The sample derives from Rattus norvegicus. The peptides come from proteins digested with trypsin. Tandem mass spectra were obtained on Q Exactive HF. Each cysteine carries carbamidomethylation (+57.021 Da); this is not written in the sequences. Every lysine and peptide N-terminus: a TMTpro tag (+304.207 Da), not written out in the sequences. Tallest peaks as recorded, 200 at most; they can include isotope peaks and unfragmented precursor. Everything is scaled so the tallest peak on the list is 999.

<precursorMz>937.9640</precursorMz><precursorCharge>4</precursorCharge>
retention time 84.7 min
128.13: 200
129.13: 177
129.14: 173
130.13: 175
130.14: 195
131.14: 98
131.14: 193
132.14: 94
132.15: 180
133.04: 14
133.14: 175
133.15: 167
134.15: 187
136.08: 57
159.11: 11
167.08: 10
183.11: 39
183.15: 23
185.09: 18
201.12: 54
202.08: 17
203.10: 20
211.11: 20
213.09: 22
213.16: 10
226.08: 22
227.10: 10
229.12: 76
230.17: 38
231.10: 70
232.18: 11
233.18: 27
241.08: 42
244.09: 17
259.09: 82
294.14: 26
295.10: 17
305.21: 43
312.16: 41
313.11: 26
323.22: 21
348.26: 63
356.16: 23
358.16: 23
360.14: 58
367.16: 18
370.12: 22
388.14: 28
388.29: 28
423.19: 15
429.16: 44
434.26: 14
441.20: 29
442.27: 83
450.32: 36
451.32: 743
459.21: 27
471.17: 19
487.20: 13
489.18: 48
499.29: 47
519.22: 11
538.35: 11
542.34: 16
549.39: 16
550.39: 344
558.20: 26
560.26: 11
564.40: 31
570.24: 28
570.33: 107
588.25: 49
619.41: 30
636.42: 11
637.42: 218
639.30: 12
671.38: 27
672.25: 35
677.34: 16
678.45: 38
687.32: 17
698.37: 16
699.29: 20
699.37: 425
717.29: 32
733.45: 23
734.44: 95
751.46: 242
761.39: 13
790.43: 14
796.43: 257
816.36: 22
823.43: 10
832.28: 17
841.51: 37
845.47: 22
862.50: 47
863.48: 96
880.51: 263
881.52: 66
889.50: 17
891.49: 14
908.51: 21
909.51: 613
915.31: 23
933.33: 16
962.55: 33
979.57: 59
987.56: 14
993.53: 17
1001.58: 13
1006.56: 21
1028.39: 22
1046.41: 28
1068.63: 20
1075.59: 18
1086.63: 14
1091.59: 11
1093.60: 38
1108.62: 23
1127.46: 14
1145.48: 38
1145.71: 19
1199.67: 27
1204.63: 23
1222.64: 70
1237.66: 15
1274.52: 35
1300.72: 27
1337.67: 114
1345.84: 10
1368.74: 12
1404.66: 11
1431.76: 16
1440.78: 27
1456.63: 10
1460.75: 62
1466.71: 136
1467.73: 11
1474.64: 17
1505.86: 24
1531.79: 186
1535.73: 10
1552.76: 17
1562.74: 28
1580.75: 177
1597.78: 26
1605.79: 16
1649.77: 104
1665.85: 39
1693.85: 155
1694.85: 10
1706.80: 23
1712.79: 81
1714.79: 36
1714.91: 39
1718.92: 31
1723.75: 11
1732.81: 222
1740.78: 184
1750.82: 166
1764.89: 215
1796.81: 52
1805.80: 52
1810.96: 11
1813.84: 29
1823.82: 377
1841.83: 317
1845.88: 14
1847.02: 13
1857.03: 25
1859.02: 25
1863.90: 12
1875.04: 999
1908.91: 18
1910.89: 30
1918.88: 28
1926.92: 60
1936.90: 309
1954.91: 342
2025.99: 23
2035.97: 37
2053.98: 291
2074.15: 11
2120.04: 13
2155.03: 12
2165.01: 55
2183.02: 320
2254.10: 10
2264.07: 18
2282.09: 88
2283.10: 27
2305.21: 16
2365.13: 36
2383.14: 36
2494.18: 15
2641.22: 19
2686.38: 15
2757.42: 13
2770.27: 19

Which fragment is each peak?
128.13 = reporter | 129.13 = reporter | 129.14 = reporter | 130.13 = reporter | 130.14 = reporter | 131.14 = reporter | 131.14 = reporter | 132.14 = reporter | 132.15 = reporter | 133.04 = Imm-C(cam) | 133.14 = reporter | 133.15 = reporter | 134.15 = reporter | 167.08 = PS-H2O internal | 183.11 = VT-H2O internal | 185.09 = PS internal | 201.12 = VT internal | 202.08 = NS internal | 203.10 = TE-CO internal | 211.11 = VE-H2O internal | 213.09 = TE-H2O internal | 213.16 = LV internal | 226.08 = EN-H2O internal | 227.10 = EP internal | 229.12 = VE internal | 231.10 = TE internal | 241.08 = EE-H2O internal | 244.09 = EN internal | 259.09 = EE internal | 305.21 = tag ion | 358.16 = EEV internal | 360.14 = TEE internal | 370.12 = EEE-H2O internal | 388.14 = EEE internal | 429.16 = PSED internal | 442.27 = b1 | 451.32 = y1 | 459.21 = EVTE internal | 487.20 = EEEV internal | 489.18 = TEEE internal | 499.29 = b2 | 542.34 = a3 | 550.39 = y2 | 558.20 = PSEDE internal | 570.33 = b3 | 619.41 = y3-H2O | 637.42 = y3 | 639.30 = PLPSED internal | 671.38 = a4 | 672.25 = PSEDEN internal | 699.37 = b4 | 733.45 = y4-H2O | 734.44 = y4-NH3 | 751.46 = y4 | 796.43 = b5 | 862.50 = y5-H2O | 863.48 = y5-NH3 | 880.51 = y5 | 881.52 = a6 | 891.49 = b6-H2O | 909.51 = b6 | 962.55 = y6-NH3 | 979.57 = y6 | 1006.56 = b7 | 1075.59 = b8-H2O | 1091.59 = y7-NH3 | 1093.60 = b8 | 1108.62 = y7 | 1204.63 = b9-H2O | 1222.64 = b9 | 1237.66 = y8 | 1337.67 = b10 | 1466.71 = b11 | 1552.76 = a12 | 1562.74 = b12-H2O | 1580.75 = b12 | 1649.77 = b27 2+ | 1712.79 = a13 | 1723.75 = b13-NH3 | 1740.78 = b13 | 1813.84 = a14 | 1823.82 = b14-H2O | 1841.83 = b14 | 1926.92 = a15 | 1936.90 = b15-H2O | 1954.91 = b15 | 2025.99 = a16 | 2035.97 = b16-H2O | 2053.98 = b16 | 2155.03 = a17 | 2165.01 = b17-H2O | 2183.02 = b17 | 2254.10 = a18 | 2264.07 = b18-H2O | 2282.09 = b18 | 2283.10 = b18 M+1 | 2365.13 = b19-H2O | 2383.14 = b19 | 2494.18 = b20-H2O | 2641.22 = b21 | 2770.27 = b22

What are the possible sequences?
HGAEPLPSEDENCTLVEVTEEEVENSVK
Certainty: 99%